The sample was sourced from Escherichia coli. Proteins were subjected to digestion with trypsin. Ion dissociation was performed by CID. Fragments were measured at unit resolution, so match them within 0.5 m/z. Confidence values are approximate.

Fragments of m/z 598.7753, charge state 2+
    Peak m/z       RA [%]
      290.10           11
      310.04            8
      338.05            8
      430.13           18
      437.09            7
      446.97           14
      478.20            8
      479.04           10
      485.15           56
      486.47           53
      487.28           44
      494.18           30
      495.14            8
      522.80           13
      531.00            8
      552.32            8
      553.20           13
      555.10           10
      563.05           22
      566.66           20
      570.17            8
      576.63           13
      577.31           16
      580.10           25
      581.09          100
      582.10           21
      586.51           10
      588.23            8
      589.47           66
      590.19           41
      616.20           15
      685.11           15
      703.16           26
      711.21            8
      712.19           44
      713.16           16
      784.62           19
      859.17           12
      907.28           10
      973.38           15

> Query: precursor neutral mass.
It is 1195.536 Da, since (m/z − 1.00728) × 2 gives that value.

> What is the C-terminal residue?
R, arginine.

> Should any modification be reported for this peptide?
Yes, report cyclisation to pyroglutamate on the N-terminus and oxidation on M4.

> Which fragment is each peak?
581.09 = y5; 589.47 = p-H2O++; 485.15 = b4; 486.47 = y8++; 712.19 = y6; 494.18 = y4; 703.16 = b6; 582.10 = y5 M+1; 430.13 = y7++; 713.16 = y6 M+1; 685.11 = b6-H2O; 616.20 = b5; 859.17 = y7; 290.10 = y2; 907.28 = b8; 495.14 = y4 M+1; 338.05 = b3; 310.04 = a3; 588.23 = a5; 437.09 = y3

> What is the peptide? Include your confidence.
1) (pyro)-QLLM(ox)MSGFDR 0.99

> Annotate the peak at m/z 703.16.
The signal at m/z 703.16 is annotated b6: the first 6 residues (QLLMMS), charge 1+.